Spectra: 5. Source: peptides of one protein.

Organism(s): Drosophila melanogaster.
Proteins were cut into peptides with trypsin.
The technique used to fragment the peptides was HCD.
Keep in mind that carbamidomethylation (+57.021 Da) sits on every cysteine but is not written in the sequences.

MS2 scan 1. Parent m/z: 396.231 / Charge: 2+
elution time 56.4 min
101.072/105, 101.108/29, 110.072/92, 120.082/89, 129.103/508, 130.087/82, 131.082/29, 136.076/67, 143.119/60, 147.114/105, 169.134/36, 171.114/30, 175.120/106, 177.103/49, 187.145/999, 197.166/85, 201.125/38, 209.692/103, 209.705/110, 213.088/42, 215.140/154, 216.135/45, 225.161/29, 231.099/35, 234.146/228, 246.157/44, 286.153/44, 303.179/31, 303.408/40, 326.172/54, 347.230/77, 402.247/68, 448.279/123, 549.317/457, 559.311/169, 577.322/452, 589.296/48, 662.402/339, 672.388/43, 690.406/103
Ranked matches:
  TLETLSK | very strong, 99%
Peak annotations: 101.108 is immonium K | 129.103 is y1-H2O | 130.087 is y1-NH3 | 147.114 is y1 | 187.145 is a2 | 201.125 is LS internal | 213.088 is ET-H2O internal | 215.140 is b2 | 216.135 is y2-H2O | 231.099 is ET internal | 234.146 is y2 | 326.172 is b3-H2O | 347.230 is y3 | 448.279 is y4 | 559.311 is y5-H2O | 577.322 is y5 | 690.406 is y6

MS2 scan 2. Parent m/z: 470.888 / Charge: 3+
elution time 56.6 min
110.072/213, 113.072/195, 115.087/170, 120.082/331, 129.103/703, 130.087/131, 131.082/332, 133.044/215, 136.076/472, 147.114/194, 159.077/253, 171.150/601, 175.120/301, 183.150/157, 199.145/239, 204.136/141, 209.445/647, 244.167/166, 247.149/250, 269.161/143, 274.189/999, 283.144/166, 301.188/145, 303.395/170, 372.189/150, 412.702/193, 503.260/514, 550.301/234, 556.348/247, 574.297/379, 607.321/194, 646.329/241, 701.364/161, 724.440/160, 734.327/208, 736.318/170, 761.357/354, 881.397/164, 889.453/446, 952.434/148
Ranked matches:
  GTGDKAFCAGGDVR | very strong, 99%
Peak annotations: 120.082 is immonium F | 131.082 is a2 | 133.044 is immonium C(cam) | 159.077 is b2 | 175.120 is y1 | 274.189 is y2 | 372.189 is y3-NH3 | 503.260 is y5 | 574.297 is y6 | 734.327 is y7 | 881.397 is y8 | 952.434 is y9

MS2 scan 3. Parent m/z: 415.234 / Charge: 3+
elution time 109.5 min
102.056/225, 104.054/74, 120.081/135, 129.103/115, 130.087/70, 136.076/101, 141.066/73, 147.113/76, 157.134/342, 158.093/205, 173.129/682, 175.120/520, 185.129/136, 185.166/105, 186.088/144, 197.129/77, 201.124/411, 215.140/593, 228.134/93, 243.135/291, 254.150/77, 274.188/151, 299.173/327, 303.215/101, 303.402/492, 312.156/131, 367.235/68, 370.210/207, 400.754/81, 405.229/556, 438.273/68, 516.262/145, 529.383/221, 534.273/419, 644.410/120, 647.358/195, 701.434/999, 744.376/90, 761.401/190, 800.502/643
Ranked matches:
  ALNAINLEMVR | very strong, 99%
Peak annotations: 102.056 is immonium E | 104.054 is immonium M | 157.134 is a2 | 158.093 is y1-NH3 | 175.120 is y1 | 185.129 is b2 | 274.188 is y2 | 299.173 is b3 | 370.210 is b4 | 405.229 is y3 | 516.262 is y4-H2O | 534.273 is y4 | 647.358 is y5 | 744.376 is y6-NH3 | 761.401 is y6
Apparently also in the isolation window: LESLVGDLIKR [z=3] - 243.135 is b2 | 303.215 is y2 | 529.383 is y4 | 644.410 is y5 | 701.434 is y6 | 800.502 is y7

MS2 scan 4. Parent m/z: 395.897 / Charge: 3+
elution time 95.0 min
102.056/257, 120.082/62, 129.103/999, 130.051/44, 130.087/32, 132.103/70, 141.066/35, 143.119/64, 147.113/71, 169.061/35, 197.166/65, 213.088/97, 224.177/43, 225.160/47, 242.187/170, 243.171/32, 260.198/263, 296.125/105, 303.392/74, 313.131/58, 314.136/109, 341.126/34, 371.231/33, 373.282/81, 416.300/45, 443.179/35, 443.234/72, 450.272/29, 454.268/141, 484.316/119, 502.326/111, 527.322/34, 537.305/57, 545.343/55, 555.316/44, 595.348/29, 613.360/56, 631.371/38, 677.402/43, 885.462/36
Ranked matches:
  KLPDTEELKL | very strong, 99%
Peak annotations: 102.056 is immonium E | 132.103 is y1 | 224.177 is b2-H2O | 225.160 is b2-NH3 | 242.187 is b2 | 243.171 is y2-NH3 | 260.198 is y2 | 296.125 is PDT-H2O internal | 314.136 is PDT internal | 371.231 is ELK internal | 373.282 is y3 | 443.179 is PDTE internal | 454.268 is b4 | 484.316 is y4-H2O | 502.326 is y4 | 527.322 is a5 | 537.305 is b5-H2O | 555.316 is b5 | 613.360 is y5-H2O | 631.371 is y5

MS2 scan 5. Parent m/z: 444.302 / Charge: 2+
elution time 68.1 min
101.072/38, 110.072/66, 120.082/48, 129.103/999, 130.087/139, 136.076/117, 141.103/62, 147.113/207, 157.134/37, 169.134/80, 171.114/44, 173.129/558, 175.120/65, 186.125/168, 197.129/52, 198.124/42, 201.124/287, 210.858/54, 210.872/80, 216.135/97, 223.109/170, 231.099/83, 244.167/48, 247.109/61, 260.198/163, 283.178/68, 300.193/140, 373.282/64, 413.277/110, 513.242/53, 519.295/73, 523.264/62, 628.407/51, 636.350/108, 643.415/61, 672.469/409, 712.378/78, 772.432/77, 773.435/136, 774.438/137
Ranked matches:
  SKSLVIIK | very strong, 99%
Peak annotations: 129.103 is y1-H2O | 130.087 is y1-NH3 | 147.113 is y1 | 198.124 is b2-H2O | 216.135 is b2 | 260.198 is y2 | 300.193 is SLV internal | 373.282 is y3 | 413.277 is SLVI internal | 628.407 is b6 | 672.469 is y6

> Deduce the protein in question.
3-hydroxyisobutyryl-CoA hydrolase, mitochondrial (Hibch, Q86BP1).

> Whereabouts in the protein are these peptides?
ALNAINLEMVR (65-75), SKSLVIIK (87-94), GTGDKAFCAGGDVR (95-108), TLETLSK (294-300), KLPDTEELKL (377-386).

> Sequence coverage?
Residues covered: 50; residues in the protein: 386; coverage: 13%.